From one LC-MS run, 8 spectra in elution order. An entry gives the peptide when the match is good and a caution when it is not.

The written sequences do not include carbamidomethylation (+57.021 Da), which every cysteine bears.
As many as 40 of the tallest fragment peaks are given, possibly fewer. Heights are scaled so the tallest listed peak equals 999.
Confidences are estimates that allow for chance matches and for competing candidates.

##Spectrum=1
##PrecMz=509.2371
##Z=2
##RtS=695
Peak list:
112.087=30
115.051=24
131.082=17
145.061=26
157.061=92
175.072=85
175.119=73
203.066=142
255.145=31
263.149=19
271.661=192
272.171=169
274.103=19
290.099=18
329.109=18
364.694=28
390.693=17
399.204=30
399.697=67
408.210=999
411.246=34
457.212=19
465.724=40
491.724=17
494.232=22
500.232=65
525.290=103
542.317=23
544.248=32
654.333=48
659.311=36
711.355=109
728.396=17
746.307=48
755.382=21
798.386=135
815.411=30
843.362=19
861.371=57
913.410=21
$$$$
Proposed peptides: unknown

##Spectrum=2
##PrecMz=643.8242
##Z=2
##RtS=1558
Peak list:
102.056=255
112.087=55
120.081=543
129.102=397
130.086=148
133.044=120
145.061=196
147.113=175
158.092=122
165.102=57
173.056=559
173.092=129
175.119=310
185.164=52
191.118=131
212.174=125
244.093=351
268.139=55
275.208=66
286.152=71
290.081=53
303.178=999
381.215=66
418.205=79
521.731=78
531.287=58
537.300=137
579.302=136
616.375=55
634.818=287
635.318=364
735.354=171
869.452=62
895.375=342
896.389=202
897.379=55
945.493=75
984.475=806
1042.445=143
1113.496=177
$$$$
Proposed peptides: {"ENNRELLDAGR": "90%"}
Theoretical neutral mass: 1285.6375 Da
Backbone bonds with an ion: 6 of 10
Peak identities:
- 102.056: a1
- 112.087: imm R-NH3
- 158.092: y1-NH3
- 175.119: y1
- 244.093: b2
- 286.152: y3-NH3
- 303.178: y3
- 418.205: y4
- 531.287: y5
- 579.302: y10++
- 634.818: p-H2O++
- 635.318: p-NH3++
- 869.452: b7
- 984.475: b8

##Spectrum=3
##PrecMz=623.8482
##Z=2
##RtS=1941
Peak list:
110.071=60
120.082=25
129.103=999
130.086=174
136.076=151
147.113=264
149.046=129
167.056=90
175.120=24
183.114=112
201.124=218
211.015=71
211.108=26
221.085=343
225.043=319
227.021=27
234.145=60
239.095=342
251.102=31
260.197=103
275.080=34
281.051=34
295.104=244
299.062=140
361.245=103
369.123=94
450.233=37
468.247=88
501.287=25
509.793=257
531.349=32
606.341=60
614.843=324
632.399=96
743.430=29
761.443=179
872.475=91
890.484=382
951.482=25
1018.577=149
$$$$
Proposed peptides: {"EVKEETGLTLK": "99%"}
Theoretical neutral mass: 1245.6816 Da
Backbone bonds with an ion: 8 of 10
Peak identities:
- 129.103: y1-H2O
- 130.086: y1-NH3
- 147.113: y1
- 201.124: a2
- 211.108: b2-H2O
- 260.197: y2
- 361.245: y3
- 468.247: b4-H2O
- 509.793: y9++
- 531.349: y5
- 614.843: p-H2O++
- 632.399: y6
- 743.430: y7-H2O
- 761.443: y7
- 872.475: y8-H2O
- 890.484: y8
- 1018.577: y9

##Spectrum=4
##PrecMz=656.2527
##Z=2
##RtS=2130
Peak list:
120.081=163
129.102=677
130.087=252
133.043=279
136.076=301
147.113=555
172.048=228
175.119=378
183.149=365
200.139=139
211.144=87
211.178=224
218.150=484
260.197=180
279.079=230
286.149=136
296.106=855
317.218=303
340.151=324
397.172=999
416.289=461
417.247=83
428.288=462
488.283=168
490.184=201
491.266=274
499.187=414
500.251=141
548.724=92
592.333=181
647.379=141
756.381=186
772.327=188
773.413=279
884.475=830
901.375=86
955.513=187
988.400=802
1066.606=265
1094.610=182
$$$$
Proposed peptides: no peptide assigned

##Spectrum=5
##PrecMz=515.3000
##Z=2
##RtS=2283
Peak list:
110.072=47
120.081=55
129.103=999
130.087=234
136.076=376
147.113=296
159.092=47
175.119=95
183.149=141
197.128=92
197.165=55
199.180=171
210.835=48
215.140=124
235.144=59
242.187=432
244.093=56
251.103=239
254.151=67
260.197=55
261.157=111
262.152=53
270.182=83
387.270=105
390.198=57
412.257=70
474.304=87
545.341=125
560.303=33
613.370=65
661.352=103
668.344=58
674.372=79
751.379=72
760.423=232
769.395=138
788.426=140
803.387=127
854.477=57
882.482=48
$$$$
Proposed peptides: unassigned

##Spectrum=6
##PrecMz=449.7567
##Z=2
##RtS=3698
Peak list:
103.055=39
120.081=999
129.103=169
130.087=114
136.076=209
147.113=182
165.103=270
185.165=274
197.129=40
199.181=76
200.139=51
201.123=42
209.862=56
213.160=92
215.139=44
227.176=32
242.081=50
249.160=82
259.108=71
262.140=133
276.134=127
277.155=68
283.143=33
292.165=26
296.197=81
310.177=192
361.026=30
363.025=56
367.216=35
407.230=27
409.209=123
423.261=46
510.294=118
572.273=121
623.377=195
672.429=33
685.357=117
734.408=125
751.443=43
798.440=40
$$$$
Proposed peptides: {"FQISLYK": "98%"}
Theoretical neutral mass: 897.4960 Da
Backbone bonds with an ion: 6 of 6
Peak identities:
- 120.081: imm F
- 129.103: y1-H2O
- 130.087: y1-NH3
- 136.076: imm Y
- 147.113: y1
- 201.123: IS internal
- 249.160: LY-CO internal
- 259.108: b2-NH3
- 276.134: b2
- 277.155: LY internal
- 292.165: y2-H2O
- 310.177: y2
- 367.216: y6-H2O++
- 423.261: y3
- 510.294: y4
- 623.377: y5
- 734.408: y6-NH3
- 751.443: y6

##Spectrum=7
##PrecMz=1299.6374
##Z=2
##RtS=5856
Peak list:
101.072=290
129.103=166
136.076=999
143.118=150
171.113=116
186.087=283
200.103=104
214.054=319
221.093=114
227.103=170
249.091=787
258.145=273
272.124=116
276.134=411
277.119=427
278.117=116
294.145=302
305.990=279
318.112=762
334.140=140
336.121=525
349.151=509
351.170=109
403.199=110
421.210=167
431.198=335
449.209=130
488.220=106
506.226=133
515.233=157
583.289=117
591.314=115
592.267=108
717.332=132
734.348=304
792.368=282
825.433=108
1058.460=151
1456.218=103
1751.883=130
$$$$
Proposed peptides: {"TM[+15.9949]SIGINDPEVLKEELEGIYGQF": "90%"}
Theoretical neutral mass: 2597.2571 Da
Backbone bonds with an ion: 6 of 22
Peak identities:
- 101.072: imm Q
- 136.076: imm Y
- 143.118: IG-CO internal
- 171.113: IG internal
- 186.087: GQ internal
- 221.093: a2
- 227.103: PE internal
- 249.091: b2
- 258.145: KE internal
- 272.124: b3-CH4SO
- 276.134: y2-H2O
- 277.119: y2-NH3
- 294.145: y2
- 318.112: b3-H2O
- 334.140: y3-NH3
- 336.121: b3
- 349.151: YGQ internal
- 351.170: y3
- 421.210: a4
- 431.198: b4-H2O
- 449.209: b4
- 488.220: b5-H2O
- 506.226: b5

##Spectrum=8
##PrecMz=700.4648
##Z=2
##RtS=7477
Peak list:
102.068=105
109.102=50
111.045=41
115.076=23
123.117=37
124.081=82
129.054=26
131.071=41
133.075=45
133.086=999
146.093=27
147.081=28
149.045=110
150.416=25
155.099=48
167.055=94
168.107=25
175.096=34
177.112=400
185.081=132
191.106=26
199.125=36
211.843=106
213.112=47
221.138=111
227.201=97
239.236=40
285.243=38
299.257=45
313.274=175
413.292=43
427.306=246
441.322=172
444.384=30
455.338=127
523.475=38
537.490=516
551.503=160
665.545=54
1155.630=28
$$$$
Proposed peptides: none found

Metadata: Source species: Clostridioides difficile 630. Sample conditions: strain: 630; material: spores; extract: total spore proteins, urea 8 M. Digestion protease: trypsin. How were the spectra acquired? On Q Exactive HF, using HCD.